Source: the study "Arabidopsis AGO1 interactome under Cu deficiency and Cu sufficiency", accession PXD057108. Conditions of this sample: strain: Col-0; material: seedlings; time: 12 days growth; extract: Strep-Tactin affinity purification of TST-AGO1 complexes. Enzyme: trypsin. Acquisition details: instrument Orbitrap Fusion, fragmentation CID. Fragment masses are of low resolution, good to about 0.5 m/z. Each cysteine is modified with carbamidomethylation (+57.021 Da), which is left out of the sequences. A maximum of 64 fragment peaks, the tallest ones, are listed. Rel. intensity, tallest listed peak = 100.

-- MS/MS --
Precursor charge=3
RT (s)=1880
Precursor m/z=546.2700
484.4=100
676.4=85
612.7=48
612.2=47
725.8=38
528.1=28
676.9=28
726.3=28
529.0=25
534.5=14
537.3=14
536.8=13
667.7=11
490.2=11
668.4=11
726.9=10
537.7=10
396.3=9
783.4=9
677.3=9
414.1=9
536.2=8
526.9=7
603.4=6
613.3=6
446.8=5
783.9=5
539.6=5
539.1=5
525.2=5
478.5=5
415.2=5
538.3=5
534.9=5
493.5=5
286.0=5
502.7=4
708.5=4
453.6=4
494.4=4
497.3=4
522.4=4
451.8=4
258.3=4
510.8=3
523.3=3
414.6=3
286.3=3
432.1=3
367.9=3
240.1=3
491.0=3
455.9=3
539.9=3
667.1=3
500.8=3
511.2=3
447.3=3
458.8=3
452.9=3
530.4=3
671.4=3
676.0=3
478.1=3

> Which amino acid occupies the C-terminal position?
The residue is arginine (R).

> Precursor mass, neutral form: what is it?
Multiplying (m/z − 1.00728) by 3 gives a neutral mass of 1635.788 Da.

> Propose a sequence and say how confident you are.
ADVQEDSTGGVQKFR
Posterior probability: 0.99

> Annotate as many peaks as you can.
y9 2+ 490.2; y11 2+ 612.7; y12 2+ 676.4; y13 2+ 725.8; y13 3+ 484.4; y14 2+ 783.4; b4 414.1; y7 2+ or b4-H2O 396.3

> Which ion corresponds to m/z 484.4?
The m/z 484.4 peak is y13 3+, meaning the last 13 residues (VQEDSTGGVQKFR), charge 3+.